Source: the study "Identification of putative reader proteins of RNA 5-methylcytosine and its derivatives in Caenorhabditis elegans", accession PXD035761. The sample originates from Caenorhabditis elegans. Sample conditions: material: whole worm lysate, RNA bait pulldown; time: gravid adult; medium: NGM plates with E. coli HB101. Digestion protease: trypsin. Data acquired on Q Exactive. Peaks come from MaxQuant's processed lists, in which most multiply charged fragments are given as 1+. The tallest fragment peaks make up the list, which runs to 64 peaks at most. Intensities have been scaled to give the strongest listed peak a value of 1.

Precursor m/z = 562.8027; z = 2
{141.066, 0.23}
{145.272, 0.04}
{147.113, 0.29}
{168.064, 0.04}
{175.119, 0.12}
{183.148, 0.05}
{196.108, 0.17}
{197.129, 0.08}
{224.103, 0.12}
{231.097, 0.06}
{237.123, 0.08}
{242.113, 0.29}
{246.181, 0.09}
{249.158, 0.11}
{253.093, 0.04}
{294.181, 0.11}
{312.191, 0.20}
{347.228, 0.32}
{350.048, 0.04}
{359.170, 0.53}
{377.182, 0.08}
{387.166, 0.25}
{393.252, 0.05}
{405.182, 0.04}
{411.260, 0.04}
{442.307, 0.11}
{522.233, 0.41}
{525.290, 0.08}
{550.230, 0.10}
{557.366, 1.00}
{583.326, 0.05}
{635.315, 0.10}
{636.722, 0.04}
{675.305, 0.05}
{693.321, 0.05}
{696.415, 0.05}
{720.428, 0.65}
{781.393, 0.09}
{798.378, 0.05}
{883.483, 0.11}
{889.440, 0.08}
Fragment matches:
y(5): 557.37
y(6): 720.43
y(3): 347.23
y(1): 147.11
b(3): 242.11
b(4)-H2O: 387.17
b(2): 141.07
int(PIT): 312.19
b(3)-H2O: 224.10
int(PIT-H2O): 294.18
b(5)-H2O: 550.23
y(2): 246.18
int(PITV): 411.26
Peptide matches:
- [Delta:H(2)C(2)]-GGTYYPITVK [high, 85%]
Share of listed intensity explained: 57%
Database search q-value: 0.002
Protein match: Probable methylcrotonoyl-CoA carboxylase beta chain, mitochondrial (mccc-2, P34385)
Species: Caenorhabditis elegans